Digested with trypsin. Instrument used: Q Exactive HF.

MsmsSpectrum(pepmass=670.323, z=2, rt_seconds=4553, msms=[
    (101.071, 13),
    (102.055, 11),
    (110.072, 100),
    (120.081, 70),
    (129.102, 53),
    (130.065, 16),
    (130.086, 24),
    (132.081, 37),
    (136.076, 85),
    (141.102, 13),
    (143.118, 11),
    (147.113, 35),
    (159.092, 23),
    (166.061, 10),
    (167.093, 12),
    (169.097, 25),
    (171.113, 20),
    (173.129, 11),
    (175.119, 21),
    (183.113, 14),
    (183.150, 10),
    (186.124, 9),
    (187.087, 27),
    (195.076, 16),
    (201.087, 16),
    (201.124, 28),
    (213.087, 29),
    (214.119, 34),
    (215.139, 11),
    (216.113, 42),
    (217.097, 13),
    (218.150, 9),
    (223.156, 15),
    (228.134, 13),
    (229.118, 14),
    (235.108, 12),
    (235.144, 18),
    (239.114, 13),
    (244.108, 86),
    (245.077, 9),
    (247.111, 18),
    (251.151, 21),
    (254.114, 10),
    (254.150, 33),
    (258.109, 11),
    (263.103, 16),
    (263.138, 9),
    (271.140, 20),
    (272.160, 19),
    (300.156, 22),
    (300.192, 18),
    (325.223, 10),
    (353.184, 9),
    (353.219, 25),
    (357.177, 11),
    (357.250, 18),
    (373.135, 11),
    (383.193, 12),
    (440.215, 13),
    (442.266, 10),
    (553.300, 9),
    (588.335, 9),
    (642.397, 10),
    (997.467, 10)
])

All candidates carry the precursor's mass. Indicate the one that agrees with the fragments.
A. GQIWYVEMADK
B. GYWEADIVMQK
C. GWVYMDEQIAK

C; GWVYMDEQIAK.

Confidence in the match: 0.99
Interpreted peaks: b2 at 244.108, immonium Y at 136.076, y1-H2O at 129.102, a2 at 216.113, y1 at 147.113, y2-NH3 at 201.124, y1-NH3 at 130.086, immonium W at 159.092, immonium Q at 101.071, int. DEQ at 373.135, immonium E at 102.055, y4-NH3 at 442.266, y8 at 997.467, y5 at 588.335, y2 at 218.150